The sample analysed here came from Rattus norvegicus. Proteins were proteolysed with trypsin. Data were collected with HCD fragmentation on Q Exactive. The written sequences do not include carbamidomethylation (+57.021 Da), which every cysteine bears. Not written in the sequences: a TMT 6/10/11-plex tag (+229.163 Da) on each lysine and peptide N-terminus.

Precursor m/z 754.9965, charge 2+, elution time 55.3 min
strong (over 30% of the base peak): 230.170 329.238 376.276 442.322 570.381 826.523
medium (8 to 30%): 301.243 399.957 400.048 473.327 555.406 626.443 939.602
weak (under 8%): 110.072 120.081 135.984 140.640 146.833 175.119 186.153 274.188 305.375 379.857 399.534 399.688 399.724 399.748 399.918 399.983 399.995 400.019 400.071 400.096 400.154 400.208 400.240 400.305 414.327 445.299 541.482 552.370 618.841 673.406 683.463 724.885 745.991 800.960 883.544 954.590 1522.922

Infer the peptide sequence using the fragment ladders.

Neutral precursor mass: 1507.978 Da, from m/z 754.9965 at charge 2+.

We read the y series from the C-terminus, starting from water plus a proton (19.018):
y1 376.276: +357.258 = K(+229.16)
y2 473.327: +97.051 = P
y3 570.381: +97.054 = P
y4 683.463: +113.082 = L/I
y6 883.544: +200.081 = maybe A + E; order not shown
y7 954.590: +71.046 = A
Whole peptide (MH+) minus the last y ion: 554.40 = a gap, left open

b-ion series, N-terminus onward, starting at 1.007 (a proton):
b1 329.238: +328.231 = V with the terminal +229.16
b2 442.322: +113.084 = L/I
b3 555.406: +113.084 = L/I
b4 626.443: +71.037 = A
b6 826.523: +200.080 = maybe A + E; order not shown
b7 939.602: +113.079 = L/I
The whole peptide (MH+ - H2O) lies 551.37 above the last b ion, matching a gap, left open

The steps fix VLLA<gap 200.080>LPPK, where a mass stands for residues that they leave open. Each L may be isoleucine.

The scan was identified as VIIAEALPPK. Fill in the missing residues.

Gap 200.080 -> EA (200.080)
Peptide mass: 1507.974 Da (calculated).

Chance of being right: 0.99
What each peak is: {"whole tag": 230.17, "a1": 301.24, "b1": 329.24, "y1": 376.28, "a2": 414.33, "b2": 442.32, "y2": 473.33, "y3-H2O": 552.37, "b3": 555.41, "y3": 570.38, "b4": 626.44, "y4": 683.46, "precursor-H2O²⁺": 745.99, "b6": 826.52, "y6": 883.54, "b7": 939.60, "y7": 954.59}